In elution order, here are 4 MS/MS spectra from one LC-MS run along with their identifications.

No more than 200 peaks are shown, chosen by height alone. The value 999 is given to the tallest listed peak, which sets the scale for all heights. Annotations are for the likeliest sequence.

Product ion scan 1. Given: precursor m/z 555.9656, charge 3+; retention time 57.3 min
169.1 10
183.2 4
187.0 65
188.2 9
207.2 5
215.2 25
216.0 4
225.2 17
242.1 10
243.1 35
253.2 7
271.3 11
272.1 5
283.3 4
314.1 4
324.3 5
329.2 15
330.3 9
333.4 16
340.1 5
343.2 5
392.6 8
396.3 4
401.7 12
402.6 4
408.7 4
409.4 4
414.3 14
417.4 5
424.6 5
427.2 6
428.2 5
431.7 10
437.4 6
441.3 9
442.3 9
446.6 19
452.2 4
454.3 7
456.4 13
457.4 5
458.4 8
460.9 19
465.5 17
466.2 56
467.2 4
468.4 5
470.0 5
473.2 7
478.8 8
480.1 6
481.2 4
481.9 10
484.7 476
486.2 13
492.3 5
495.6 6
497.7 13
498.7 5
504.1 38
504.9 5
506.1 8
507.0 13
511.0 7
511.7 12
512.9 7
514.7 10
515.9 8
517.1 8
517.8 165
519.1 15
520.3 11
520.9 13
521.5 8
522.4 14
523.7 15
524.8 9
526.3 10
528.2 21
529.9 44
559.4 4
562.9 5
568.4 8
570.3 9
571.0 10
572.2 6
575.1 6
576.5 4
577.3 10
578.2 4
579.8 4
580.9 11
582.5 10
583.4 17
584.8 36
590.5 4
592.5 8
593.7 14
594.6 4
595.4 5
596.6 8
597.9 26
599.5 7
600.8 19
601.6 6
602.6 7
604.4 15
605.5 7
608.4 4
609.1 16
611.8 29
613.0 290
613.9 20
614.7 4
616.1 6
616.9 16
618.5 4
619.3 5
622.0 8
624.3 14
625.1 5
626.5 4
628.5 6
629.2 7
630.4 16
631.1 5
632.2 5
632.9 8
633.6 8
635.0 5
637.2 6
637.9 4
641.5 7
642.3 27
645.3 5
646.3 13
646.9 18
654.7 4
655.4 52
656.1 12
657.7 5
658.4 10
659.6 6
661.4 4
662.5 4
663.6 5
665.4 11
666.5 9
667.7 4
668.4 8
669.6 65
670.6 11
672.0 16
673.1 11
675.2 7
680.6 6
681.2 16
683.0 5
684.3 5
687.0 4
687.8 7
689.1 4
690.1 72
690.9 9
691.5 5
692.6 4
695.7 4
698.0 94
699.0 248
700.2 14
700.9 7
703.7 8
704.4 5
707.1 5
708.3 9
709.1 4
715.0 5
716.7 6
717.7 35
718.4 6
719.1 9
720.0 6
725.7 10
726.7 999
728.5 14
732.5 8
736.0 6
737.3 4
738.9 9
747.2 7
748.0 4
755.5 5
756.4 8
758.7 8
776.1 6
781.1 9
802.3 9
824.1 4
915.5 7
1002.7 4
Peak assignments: y14^2 at 726.7 | y14^3 at 484.7 | y11^2 at 613.0 | y15^3 at 517.8 | y13^2 at 698.0 | y12^2 at 669.6 | a2 at 187.0 | y10^2 at 584.8 | b2 at 215.2
Putative IDs:
  DVGGIGQKGTGRRFFA, probability 99%
Molecular formula: C73H116N24O21 | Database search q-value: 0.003

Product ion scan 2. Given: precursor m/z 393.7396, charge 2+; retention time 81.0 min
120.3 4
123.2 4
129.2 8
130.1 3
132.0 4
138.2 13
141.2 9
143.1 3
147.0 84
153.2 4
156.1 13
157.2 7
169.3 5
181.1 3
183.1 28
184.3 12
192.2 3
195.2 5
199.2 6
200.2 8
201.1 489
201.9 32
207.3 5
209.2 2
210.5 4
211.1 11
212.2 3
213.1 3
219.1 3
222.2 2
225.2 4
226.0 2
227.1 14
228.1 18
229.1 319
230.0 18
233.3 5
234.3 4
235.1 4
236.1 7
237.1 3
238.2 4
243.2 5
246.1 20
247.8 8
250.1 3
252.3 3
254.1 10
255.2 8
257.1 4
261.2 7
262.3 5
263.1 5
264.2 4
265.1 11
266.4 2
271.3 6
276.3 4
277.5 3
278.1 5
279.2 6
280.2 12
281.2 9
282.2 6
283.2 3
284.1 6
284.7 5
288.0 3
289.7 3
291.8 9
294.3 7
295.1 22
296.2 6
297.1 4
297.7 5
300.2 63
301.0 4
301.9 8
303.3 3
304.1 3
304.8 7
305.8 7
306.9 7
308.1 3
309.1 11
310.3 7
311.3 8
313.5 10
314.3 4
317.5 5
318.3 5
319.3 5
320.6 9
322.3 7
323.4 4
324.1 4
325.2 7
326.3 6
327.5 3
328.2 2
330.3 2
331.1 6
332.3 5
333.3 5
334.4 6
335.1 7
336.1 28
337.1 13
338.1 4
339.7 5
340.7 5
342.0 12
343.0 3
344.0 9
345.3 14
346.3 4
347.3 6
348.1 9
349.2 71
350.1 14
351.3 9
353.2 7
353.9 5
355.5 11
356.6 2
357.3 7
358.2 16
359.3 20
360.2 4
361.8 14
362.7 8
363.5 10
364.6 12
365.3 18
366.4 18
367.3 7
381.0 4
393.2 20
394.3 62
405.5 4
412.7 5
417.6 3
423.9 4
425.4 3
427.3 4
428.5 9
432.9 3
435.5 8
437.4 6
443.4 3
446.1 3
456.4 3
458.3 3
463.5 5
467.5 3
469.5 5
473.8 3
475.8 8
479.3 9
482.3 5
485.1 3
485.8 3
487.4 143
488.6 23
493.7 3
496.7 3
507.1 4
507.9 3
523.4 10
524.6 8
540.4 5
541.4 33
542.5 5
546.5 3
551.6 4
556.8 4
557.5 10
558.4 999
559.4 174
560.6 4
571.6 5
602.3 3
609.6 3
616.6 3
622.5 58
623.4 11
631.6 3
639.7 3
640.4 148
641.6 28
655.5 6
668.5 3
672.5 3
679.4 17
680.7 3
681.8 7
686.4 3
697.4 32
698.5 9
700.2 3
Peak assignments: y6 at 558.4 | a2 at 201.1 | b2 at 229.1 | y6 iso1 at 559.4 | b6 at 640.4 | y5 at 487.4 | y2 at 147.0 | b7^2 at 349.2 | b3 at 300.2 | b6-H2O at 622.5 | b7 at 697.4 | b6 iso1 at 641.6 | y5 iso1 at 488.6 | y4 at 359.3 | y3 at 246.1 | b6-H2O iso1 at 623.4 | b7 iso1 at 698.5 | y4 iso1 at 360.2
Putative IDs:
  DLAKLVGA, probability 99%
Molecular formula: C35H63N9O11 | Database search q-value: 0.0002

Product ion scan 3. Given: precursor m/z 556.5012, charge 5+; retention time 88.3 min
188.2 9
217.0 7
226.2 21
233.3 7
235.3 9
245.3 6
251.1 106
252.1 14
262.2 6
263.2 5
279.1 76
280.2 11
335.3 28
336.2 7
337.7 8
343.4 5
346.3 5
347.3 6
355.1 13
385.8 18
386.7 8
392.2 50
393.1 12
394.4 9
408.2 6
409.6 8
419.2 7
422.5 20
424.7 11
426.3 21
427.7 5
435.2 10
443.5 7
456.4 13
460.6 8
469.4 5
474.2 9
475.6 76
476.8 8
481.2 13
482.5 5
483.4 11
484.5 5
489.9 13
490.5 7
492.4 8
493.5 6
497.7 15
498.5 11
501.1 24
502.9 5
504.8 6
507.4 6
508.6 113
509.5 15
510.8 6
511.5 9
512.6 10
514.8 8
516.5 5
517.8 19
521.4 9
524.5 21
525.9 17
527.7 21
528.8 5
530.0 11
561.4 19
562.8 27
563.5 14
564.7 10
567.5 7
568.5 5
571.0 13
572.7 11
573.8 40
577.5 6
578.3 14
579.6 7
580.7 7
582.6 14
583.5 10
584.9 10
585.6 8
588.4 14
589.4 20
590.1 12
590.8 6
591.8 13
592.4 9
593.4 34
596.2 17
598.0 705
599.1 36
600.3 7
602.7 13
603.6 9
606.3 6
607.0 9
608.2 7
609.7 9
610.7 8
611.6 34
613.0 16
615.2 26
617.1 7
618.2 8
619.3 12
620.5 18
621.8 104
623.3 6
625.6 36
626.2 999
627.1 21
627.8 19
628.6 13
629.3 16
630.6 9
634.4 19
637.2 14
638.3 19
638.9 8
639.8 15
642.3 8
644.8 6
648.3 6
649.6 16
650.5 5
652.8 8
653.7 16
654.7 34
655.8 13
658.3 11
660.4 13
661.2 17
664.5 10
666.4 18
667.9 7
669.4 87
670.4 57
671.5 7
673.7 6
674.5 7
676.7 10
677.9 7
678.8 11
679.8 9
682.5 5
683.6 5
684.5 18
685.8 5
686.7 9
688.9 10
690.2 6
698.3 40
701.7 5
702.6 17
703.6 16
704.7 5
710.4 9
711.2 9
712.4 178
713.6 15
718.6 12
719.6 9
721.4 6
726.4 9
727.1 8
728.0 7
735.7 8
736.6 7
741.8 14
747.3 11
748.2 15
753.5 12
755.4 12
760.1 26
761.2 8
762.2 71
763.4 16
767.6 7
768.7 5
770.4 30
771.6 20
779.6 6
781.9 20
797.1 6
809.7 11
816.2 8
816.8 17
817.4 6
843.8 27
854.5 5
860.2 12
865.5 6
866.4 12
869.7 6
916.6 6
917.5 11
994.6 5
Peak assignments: y13^2 at 712.4 | y14^3 at 508.6 | a2 at 251.1 | y5 at 669.4 | b2 at 279.1 | y14^2 at 762.2 | b3 at 392.2 | y6 at 770.4 | y5^2 at 335.3 | y15^3 at 562.8 | y15^2 at 843.8 | b3 iso1 at 393.1
Putative IDs:
  DYLFGRAGNVYVGGKLQAVTPIRHF, probability 99%
Molecular formula: C129H196N36O33 | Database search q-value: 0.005

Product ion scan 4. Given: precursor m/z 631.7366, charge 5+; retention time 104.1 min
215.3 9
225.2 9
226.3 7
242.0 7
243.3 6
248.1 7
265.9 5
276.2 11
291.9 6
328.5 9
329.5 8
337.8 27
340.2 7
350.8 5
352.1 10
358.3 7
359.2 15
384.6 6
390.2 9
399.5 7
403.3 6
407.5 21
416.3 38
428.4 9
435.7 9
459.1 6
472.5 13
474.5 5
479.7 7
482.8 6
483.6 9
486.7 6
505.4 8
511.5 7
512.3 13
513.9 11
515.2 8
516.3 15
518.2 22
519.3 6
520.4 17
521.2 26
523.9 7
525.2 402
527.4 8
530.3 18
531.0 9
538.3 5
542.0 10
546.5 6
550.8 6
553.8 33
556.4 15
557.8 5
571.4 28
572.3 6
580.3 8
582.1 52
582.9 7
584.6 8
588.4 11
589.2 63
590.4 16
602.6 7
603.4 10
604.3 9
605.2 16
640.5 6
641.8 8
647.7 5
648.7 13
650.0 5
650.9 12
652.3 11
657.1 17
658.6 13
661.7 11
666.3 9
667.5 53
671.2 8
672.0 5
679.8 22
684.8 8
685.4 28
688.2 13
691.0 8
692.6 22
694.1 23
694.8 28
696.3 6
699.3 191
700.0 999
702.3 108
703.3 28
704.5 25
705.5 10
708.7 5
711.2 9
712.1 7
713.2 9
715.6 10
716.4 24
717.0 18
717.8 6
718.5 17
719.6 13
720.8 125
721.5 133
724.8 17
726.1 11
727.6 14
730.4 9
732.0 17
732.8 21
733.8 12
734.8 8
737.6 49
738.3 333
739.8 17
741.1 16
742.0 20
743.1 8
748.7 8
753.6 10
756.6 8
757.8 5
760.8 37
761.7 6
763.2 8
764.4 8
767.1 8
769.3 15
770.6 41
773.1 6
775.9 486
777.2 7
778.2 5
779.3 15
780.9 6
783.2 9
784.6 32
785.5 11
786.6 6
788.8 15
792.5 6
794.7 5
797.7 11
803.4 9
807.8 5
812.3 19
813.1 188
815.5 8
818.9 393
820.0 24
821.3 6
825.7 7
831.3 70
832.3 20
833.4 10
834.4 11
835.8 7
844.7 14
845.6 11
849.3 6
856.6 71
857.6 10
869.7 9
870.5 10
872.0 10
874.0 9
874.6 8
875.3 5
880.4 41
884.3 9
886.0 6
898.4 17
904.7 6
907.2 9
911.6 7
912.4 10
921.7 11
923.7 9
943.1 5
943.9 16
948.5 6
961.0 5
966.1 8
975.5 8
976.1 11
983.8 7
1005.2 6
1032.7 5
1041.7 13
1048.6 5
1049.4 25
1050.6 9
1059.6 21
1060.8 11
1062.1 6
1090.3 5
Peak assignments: y20^3 at 775.9 | y9^2 at 525.2 | y21^3 at 818.9 | b6 at 702.3 | b7 at 831.3 | b5 at 589.2 | b7^2 at 416.3 | b5-H2O at 571.4 | b6 iso1 at 703.3 | b4 at 518.2 | b9 at 1059.6 | b7 iso1 at 832.3 | b5 iso1 at 590.4 | b5-H2O iso1 at 572.3 | b4 iso1 at 519.3
Putative IDs:
  DC[Carbamidomethyl]NKAIELDPNFAKAYVRKAQALFMLK, probability 99%
Molecular formula: C142H228N38O39S2 | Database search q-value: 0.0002

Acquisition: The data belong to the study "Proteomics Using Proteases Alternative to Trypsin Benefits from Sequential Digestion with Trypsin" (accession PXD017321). The sample under study is from Schizosaccharomyces pombe OY26. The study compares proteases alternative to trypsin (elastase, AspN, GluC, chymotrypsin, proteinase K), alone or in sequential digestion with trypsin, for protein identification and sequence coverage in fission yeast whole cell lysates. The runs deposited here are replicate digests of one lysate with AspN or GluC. Experimental condition: strain: oy26; material: whole cell lysate; extract: in-gel digest with AspN. The peptides come from proteins digested with Asp-N. Measured on LTQ Orbitrap Elite (CID). The fragment scans are low resolution (about ±0.5 m/z).